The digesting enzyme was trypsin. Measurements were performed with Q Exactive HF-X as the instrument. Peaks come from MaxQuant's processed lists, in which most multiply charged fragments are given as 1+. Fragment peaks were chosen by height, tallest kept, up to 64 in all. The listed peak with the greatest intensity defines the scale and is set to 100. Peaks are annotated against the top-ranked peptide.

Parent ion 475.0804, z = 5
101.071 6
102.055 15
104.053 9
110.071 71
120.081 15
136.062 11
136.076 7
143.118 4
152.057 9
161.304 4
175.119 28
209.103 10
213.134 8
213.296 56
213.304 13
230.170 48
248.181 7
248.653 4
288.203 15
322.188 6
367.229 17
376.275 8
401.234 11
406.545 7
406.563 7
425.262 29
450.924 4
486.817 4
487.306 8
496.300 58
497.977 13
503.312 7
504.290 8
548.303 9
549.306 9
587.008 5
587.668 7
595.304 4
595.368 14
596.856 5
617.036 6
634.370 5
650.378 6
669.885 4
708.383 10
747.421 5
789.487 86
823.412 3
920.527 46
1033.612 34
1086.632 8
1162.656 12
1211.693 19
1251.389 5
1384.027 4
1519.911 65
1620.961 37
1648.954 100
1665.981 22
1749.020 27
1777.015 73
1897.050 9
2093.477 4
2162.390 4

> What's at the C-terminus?
R, that is, arginine.

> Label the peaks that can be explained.
y_1 +R at 175.119 | y_2 +I at 288.203 | y_3 +H at 425.262 | y_3 2+ at 213.134 | y_4 +A at 496.300 | y_4 2+ at 248.653 | y_5 +V at 595.368 | y_9 2+ at 669.885 | b_3 +(+229.16)-K(+229.16)SD at 789.487 | b_4 +M at 920.527 | b_5 +L at 1033.612 | b_6 +E at 1162.656 | b_7 +K(+229.16) at 1519.911 | b_8 +E at 1648.954 | b_9 +Q at 1777.015 | y_8-NH3 2+ at 596.856 | a_8 at 1620.961 | a_9 at 1749.020 | int AH at 209.103 | int AHI at 322.188 | int EK(+229.16) at 487.306 | imm. Q at 101.071 | imm. E at 102.055 | imm. M at 104.053 | imm. H at 110.071 | cleaved tag at 230.170

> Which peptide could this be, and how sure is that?
1. (+229.16)-K(+229.16)SDMLEK(+229.16)EQVAHIR 0.99

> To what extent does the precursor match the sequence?
The calculated m/z equals 475.0805; accordingly, the error equals -0.2 ppm.

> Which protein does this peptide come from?
Serine/threonine-protein kinase 38-like (STK38L, Q9Y2H1), residues 123 to 136.

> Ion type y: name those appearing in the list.
y1, y2, y3, y4, y5 and y9.